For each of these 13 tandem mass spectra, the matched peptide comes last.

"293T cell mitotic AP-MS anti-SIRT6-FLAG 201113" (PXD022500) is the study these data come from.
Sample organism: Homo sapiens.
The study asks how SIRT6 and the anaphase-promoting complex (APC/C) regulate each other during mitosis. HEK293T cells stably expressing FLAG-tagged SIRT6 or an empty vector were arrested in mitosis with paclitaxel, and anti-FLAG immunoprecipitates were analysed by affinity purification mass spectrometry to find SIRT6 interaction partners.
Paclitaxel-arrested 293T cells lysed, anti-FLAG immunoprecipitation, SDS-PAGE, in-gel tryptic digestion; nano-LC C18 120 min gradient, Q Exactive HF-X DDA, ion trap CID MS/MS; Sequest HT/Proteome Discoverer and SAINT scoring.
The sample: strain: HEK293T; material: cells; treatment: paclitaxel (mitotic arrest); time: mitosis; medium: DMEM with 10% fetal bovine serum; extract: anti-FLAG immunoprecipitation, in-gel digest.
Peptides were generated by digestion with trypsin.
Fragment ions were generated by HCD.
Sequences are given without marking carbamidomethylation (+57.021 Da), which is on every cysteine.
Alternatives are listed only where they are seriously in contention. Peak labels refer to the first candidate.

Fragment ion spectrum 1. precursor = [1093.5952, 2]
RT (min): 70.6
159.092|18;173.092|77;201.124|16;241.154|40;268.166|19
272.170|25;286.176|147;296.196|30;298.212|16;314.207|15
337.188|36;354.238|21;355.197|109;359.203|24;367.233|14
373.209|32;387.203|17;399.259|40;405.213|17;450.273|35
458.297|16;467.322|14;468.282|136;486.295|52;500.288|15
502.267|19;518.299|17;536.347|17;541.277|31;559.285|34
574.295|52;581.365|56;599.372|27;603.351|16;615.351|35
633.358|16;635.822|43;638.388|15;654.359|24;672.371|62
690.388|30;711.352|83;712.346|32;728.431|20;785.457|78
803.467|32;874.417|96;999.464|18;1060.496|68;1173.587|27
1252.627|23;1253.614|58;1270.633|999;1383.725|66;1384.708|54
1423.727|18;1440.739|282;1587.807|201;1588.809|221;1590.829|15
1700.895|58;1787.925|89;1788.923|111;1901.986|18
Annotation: 1270.633 (y10) | 1440.739 (y12) | 1588.809 (y13 isotope) | 1587.807 (y13) | 286.176 (b3) | 468.282 (b5-H2O) | 1788.923 (y15 isotope) | 874.417 (y7) | 1787.925 (y15) | 711.352 (y6) | 785.457 (b8-H2O) | 173.092 (b2) | 1060.496 (y8) | 1383.725 (y11) | 1700.895 (y14) | 1253.614 (y10-NH3) | 581.365 (b6-H2O) | 486.295 (b5) | 574.295 (y5) | 635.822 (y10 2+) | 399.259 (b4) | 803.467 (b8) | 296.196 (internal-LLS-H2O) | 599.372 (b6) | 1173.587 (y9) | 272.170 (y2) | 359.203 (y3) | 1252.627 (y10-H2O) | 728.431 (b7-H2O) | 268.166 (b3-H2O) | 159.092 (immonium W) | 405.213 (internal-SLFG) | 201.124 (internal-LS) | 298.212 (internal-ALL) | 458.297 (a5) | 314.207 (internal-LLS)
Proposed peptide: TALLSLFGIPLWYHSQSPR
Assignment confidence: almost certain, 99%
Modifications: none
Chemical formula: C104H156N26O26
Precursor mass error: +3.4 ppm
Neutral mass: 2185.176 Da
Residues whose order the peaks leave open: T1-A2, S15-Q16, P18-R19

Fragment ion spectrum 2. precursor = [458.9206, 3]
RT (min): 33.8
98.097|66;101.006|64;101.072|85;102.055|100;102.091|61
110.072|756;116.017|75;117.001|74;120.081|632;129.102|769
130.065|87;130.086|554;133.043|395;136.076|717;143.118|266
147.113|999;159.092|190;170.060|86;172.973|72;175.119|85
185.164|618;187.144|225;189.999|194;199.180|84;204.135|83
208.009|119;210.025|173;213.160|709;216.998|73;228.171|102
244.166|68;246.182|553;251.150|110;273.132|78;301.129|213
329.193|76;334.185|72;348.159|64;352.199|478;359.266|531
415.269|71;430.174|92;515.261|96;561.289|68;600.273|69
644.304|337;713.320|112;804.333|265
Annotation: 147.113 (y1) | 129.102 (y1-H2O) | 110.072 (immonium H) | 136.076 (immonium Y) | 213.160 (internal-IV) | 185.164 (internal-IV-CO) | 130.086 (y1-NH3) | 246.182 (y2) | 359.266 (y3) | 352.199 (b3) | 133.043 (immonium C(cam)) | 644.304 (b5) | 804.333 (b6) | 187.144 (a2) | 301.129 (internal-HY) | 251.150 (internal-LH) | 228.171 (y2-H2O) | 102.055 (immonium E) | 515.261 (b4) | 430.174 (internal-HYE) | 273.132 (internal-HY-CO) | 334.185 (b3-H2O)
Proposed peptide: TLHYECIVLVK
Assignment confidence: almost certain, 99%
Modifications: only the fixed ones
Chemical formula: C63H103N15O17S
Precursor mass error: +1.6 ppm
Neutral mass: 1373.740 Da
Residues whose order the peaks leave open: T1-H3, I7-V8

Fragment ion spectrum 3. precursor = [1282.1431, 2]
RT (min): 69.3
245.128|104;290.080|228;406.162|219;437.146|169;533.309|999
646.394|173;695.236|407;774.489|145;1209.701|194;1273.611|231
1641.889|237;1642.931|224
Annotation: 533.309 (y5) | 695.236 (b5) | 1641.889 (y15) | 1273.611 (parent-NH3 2+) | 290.080 (b2) | 406.162 (internal-EFE) | 1209.701 (y11) | 646.394 (y6) | 437.146 (b3) | 774.489 (y7) | 245.128 (internal-PF)
Proposed peptide: CEFEEVQGFLDQVAHKLPFAAK
Assignment confidence: highly likely, 90%
Modifications: only the fixed ones
Chemical formula: C117H175N29O34S
Precursor mass error: +5.4 ppm
Neutral mass: 2562.272 Da
Residues whose order the peaks leave open: C1-E2, V6-Q7, G8-D11, Q12-H15, P18-K22

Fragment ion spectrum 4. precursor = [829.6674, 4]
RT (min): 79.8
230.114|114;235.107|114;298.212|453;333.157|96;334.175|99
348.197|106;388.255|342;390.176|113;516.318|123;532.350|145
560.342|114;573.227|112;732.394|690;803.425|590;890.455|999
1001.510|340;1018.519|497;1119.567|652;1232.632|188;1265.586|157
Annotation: 890.455 (y9) | 732.394 (y7) | 1119.567 (y11) | 803.425 (y8) | 1018.519 (y10) | 298.212 (b3) | 388.255 (y4) | 1232.632 (y12) | 1265.586 (b11) | 532.350 (a5) | 516.318 (y5) | 235.107 (internal-AY) | 560.342 (b5) | 230.114 (internal-TQ) | 390.176 (internal-FNQ) | 334.175 (internal-AYV) | 333.157 (internal-GFQ)
Proposed peptide: LLAYVEGFQEDLNTTFNQLTQSASEQGLAK
Assignment confidence: highly likely, 90%
Modifications: none
Chemical formula: C146H227N37O51
Precursor mass error: +3.0 ppm
Neutral mass: 3314.640 Da
Residues whose order the peaks leave open: L1-A3, Y4-V5, E6-D11, L12-Q18, S24-E25, G27-K30

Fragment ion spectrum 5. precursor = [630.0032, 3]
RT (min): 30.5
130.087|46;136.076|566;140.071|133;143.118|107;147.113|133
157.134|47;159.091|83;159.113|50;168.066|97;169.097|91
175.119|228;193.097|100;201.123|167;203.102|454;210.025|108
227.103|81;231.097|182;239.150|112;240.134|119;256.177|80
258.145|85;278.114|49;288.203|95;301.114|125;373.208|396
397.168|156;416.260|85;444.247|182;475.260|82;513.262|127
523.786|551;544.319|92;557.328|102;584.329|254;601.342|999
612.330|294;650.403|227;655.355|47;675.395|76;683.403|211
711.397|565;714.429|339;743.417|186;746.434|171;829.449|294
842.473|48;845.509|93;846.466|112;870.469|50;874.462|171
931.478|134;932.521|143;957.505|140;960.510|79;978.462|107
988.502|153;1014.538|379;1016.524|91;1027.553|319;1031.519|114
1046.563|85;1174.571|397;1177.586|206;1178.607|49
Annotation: 601.342 (y5) | 136.076 (immonium Y) | 711.397 (b6) | 1174.571 (b11) | 1014.538 (y10) | 714.429 (y6) | 829.449 (y7) | 612.330 (b5) | 175.119 (y1) | 683.403 (a6) | 1177.586 (y11) | 874.462 (b7) | 988.502 (b9) | 957.505 (y9) | 931.478 (b8) | 513.262 (b4) | 301.114 (internal-GGAD) | 239.150 (b2-NH3) | 846.466 (a7) | 288.203 (y2) | 544.319 (y4) | 416.260 (y3) | 256.177 (b2) | 960.510 (a9) | 278.114 (internal-YGG)
Proposed peptide: VRPCVVYGGADIGQQIR
Assignment confidence: almost certain, 99%
Modifications: only the fixed ones
Chemical formula: C81H134N26O24S
Precursor mass error: +4.9 ppm
Neutral mass: 1886.988 Da
Residues whose order the peaks leave open: V1-R2, P3-C4

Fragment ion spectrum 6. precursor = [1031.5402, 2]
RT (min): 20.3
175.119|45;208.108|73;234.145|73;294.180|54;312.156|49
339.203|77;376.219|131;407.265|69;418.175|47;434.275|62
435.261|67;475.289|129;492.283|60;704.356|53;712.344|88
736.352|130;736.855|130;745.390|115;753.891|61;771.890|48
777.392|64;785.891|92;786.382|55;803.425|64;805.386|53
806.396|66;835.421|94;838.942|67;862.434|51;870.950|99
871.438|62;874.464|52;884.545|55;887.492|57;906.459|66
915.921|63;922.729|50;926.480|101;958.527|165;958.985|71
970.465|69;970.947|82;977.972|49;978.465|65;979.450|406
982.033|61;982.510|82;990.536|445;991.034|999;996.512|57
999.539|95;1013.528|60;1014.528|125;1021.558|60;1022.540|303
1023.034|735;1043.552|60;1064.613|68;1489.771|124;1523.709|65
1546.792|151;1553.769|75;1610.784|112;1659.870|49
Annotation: 1023.034 (parent-NH3 2+) | 1022.540 (parent-H2O 2+) | 1546.792 (y15-CH4SO) | 376.219 (y4) | 736.855 (b13-NH3 2+ isotope) | 736.352 (b13-NH3 2+) | 475.289 (y5) | 1489.771 (y14-CH4SO) | 745.390 (y14-CH4SO 2+) | 1610.784 (y15) | 870.950 (b16-NH3 2+) | 999.539 (parent-CH4SO 2+) | 835.421 (b15-NH3 2+) | 785.891 (b14-NH3 2+) | 339.203 (b3) | 1553.769 (y14) | 208.108 (b2-H2O) | 234.145 (y2) | 958.985 (y18-NH3 2+) | 435.261 (b4-NH3) | 906.459 (b17-NH3 2+) | 777.392 (y14 2+) | 434.275 (b4-H2O) | 492.283 (b5-NH3) | 862.434 (y16 2+) | 1659.870 (y16-CH4SO)
Proposed peptide: QPLLGPPESM[Oxidation]REHVVAASK
Assignment confidence: highly likely, 90%
Modifications: oxidation on M10
Chemical formula: C89H148N26O28S
Precursor mass error: -0.9 ppm
Neutral mass: 2061.066 Da
Residues whose order the peaks leave open: Q1-L3, P6-V14, S18-K19

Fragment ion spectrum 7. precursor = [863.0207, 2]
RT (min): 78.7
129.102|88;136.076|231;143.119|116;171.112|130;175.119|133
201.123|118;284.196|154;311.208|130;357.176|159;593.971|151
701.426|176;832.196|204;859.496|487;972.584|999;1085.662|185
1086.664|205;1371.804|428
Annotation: 972.584 (y10) | 859.496 (y9) | 1086.664 (y11 isotope) | 1085.662 (y11) | 701.426 (y7) | 357.176 (internal-LAGD) | 284.196 (b3) | 175.119 (y1) | 171.112 (b2) | 201.123 (internal-LS) | 143.119 (a2)
Proposed peptide: AVLAGDLILSAASIALAR
Assignment confidence: highly likely, 90%
Modifications: none
Chemical formula: C77H137N21O23
Precursor mass error: +4.2 ppm
Neutral mass: 1724.027 Da
Residues whose order the peaks leave open: A1-V2, A4-L7, S10-A11, A12-A17

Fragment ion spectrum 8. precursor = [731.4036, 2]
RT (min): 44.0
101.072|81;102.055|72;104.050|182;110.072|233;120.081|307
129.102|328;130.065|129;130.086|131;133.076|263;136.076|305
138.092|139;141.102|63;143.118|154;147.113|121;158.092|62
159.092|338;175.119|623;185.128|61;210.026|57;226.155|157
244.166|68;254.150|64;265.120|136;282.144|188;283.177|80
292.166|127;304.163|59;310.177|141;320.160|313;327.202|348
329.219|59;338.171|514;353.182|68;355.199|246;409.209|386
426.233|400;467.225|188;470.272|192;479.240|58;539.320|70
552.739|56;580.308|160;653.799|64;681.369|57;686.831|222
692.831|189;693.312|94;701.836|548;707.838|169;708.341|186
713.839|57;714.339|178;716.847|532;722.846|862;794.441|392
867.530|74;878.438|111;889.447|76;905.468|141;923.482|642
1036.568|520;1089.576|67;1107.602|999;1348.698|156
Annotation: 923.482 (y8) | 1036.568 (y9) | 426.233 (b4) | 794.441 (y7) | 409.209 (b4-NH3) | 129.102 (y1-H2O) | 120.081 (immonium F) | 1348.698 (y12) | 905.468 (y8-H2O) | 130.086 (y1-NH3) | 147.113 (y1) | 102.055 (immonium E) | 539.320 (b5) | 681.369 (y6)
Proposed peptide: INPTLELSSGFRK
Assignment confidence: highly likely, 90%
Modifications: none
Chemical formula: C65H108N18O20
Precursor mass error: -4.2 ppm
Neutral mass: 1460.793 Da
Residues whose order the peaks leave open: N2-T4, S8-R12

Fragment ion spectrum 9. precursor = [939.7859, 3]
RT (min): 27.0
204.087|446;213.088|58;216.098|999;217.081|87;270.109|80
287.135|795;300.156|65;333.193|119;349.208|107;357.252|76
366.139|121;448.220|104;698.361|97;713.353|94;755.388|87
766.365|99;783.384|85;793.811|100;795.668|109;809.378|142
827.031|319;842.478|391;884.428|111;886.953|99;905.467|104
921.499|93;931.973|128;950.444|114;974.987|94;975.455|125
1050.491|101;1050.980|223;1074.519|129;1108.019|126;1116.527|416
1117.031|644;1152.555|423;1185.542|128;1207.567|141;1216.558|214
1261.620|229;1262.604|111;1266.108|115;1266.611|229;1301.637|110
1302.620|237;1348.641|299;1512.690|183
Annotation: 216.098 (b2) | 287.135 (b3) | 1117.031 (y19 2+ isotope) | 1152.555 (b12-NH3) | 1116.527 (y19 2+) | 1348.641 (y11) | 1261.620 (y10) | 1266.611 (y22 2+ isotope) | 1216.558 (y21 2+) | 809.378 (y6-NH3) | 1207.567 (y21-H2O 2+) | 1185.542 (b22 2+) | 1108.019 (y19-NH3 2+) | 333.193 (y2) | 1266.108 (y22 2+) | 884.428 (b17 2+) | 1301.637 (y23 2+) | 448.220 (y3) | 1050.491 (y8) | 698.361 (y5) | 270.109 (b3-NH3) | 300.156 (internal-AVE)
Proposed peptide: SQAVEAPSVSVNHYSPNSHQHIDWK
Assignment confidence: highly likely, 90%
Modifications: none
Chemical formula: C123H181N37O40
Precursor mass error: +3.3 ppm
Neutral mass: 2816.336 Da
Residues whose order the peaks leave open: S1-Q2, E5-A6, P7-Y14, P16-N17, S18-Q20, H21-I22, W24-K25

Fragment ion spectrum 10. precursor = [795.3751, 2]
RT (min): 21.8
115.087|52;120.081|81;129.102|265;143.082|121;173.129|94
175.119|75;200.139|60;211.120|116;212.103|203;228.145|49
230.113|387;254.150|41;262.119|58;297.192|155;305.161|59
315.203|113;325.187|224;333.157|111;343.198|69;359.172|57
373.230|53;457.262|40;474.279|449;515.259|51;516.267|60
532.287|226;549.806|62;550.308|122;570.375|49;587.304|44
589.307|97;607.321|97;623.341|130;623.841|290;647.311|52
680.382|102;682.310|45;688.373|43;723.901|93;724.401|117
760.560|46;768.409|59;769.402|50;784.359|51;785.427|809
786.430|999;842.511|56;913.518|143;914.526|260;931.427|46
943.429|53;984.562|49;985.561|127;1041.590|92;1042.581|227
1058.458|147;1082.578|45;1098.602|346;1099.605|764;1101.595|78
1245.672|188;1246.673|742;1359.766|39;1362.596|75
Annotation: 120.081 (immonium F) | 175.119 (y1) | 200.139 (b2) | 784.359 (y6) | 931.427 (y7)
Proposed peptide: KAESGWFHVEEDR
Assignment confidence: highly likely, 90%
Modifications: none
Chemical formula: C70H100N20O23
Precursor mass error: +5.4 ppm
Neutral mass: 1588.736 Da
Residues whose order the peaks leave open: K1-A2, E3-W6, H8-D12

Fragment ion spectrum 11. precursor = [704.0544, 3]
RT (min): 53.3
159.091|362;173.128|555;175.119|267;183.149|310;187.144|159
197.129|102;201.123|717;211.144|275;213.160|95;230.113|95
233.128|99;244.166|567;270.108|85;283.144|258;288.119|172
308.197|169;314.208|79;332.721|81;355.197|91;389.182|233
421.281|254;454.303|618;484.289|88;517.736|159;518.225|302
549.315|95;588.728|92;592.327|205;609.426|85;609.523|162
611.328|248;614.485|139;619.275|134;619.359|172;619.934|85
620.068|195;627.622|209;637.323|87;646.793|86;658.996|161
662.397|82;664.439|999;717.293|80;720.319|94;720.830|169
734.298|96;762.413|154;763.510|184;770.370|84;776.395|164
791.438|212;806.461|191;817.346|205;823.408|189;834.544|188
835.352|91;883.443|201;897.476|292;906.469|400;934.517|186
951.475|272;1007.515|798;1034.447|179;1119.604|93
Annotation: 664.439 (y6) | 201.123 (b2) | 454.303 (y4) | 244.166 (y2) | 173.128 (a2) | 518.225 (internal-PYQE) | 421.281 (internal-PLPL) | 389.182 (internal-PYQ) | 834.544 (y8) | 763.510 (y7) | 308.197 (internal-PLP) | 734.298 (internal-PYQESE) | 332.721 (y6 2+) | 314.208 (b3)
Proposed peptide: TVIPYQESETQAVPLPLPK
Assignment confidence: highly likely, 90%
Modifications: none
Chemical formula: C97H156N22O30
Precursor mass error: +2.7 ppm
Neutral mass: 2109.141 Da
Residues whose order the peaks leave open: T1-V2, P4-Q11, P14-L15, P16-L17, P18-K19

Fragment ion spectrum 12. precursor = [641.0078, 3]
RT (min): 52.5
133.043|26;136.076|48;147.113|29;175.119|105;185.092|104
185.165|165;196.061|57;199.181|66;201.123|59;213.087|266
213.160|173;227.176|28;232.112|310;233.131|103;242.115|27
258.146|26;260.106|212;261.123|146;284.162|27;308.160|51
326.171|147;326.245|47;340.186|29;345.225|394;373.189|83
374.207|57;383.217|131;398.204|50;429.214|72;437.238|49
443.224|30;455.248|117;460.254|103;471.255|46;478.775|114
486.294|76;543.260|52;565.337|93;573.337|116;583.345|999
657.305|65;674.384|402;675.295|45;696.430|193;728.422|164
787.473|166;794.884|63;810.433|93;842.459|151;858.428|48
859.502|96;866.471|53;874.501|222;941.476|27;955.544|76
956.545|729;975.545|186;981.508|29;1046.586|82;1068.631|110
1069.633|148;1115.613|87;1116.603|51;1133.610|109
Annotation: 674.384 (y6) | 345.225 (y3) | 232.112 (a2) | 874.501 (y8) | 260.106 (b2) | 975.545 (y9) | 787.473 (y7) | 573.337 (y5) | 1133.610 (y11) | 175.119 (y1) | 460.254 (y4) | 1115.613 (y11-H2O) | 373.189 (b3) | 1046.586 (y10) | 657.305 (b6-H2O) | 543.260 (b5-H2O) | 1116.603 (y11-NH3) | 443.224 (y4-NH3) | 133.043 (a1)
Proposed peptide: CVISTNISATSLTIDGIR
Assignment confidence: almost certain, 99%
Modifications: only the fixed ones
Chemical formula: C80H141N23O29S
Precursor mass error: +1.5 ppm
Neutral mass: 1920.002 Da
Residues whose order the peaks leave open: C1-V2, S4-I7, G16-I17

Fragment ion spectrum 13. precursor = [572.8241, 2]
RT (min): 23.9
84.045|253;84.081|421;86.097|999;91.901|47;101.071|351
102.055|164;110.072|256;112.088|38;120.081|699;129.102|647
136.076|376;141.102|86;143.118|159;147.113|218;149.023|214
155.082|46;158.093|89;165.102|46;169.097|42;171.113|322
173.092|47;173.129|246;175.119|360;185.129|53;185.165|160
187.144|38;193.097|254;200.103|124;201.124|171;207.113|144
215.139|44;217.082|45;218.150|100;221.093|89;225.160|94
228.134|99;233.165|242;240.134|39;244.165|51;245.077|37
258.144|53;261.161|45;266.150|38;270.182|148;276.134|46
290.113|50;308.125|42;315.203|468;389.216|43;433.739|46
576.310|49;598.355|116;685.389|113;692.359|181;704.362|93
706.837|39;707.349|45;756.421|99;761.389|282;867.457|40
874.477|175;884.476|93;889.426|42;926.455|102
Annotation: 86.097 (immonium L/I) | 120.081 (immonium F) | 129.102 (y1-H2O) | 315.203 (y3) | 84.081 (immonium K-NH3) | 101.071 (immonium Q) | 84.045 (immonium Q-NH3) | 233.165 (a2) | 147.113 (y1) | 201.124 (y2-NH3) | 598.355 (y6) | 685.389 (y7) | 218.150 (y2) | 756.421 (y8) | 884.476 (y9) | 433.739 (y9-H2O 2+) | 261.161 (b2) | 389.216 (b3) | 867.457 (y9-NH3)
Proposed peptide: LFQASPSVPAK
Assignment confidence: almost certain, 99%
Modifications: none
Chemical formula: C53H85N13O15
Precursor mass error: +4.2 ppm
Neutral mass: 1143.634 Da
Residues whose order the peaks leave open: L1-F2, P6-V8